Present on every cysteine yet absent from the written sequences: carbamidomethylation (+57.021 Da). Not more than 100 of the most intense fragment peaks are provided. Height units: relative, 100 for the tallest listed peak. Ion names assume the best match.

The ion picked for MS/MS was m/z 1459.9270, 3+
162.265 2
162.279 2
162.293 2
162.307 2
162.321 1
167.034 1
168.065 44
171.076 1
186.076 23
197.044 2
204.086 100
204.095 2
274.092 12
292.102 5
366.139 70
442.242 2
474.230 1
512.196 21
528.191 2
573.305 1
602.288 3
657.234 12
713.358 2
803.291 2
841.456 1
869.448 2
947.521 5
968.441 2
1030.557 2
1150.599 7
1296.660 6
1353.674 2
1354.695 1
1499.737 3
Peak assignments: no ion series assigned
Hits: not identified
Observed mass: 4376.759 Da

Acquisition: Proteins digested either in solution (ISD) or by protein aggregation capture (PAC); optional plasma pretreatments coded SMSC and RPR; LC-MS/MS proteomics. Cleaved with trypsin. The data were collected using HCD fragmentation.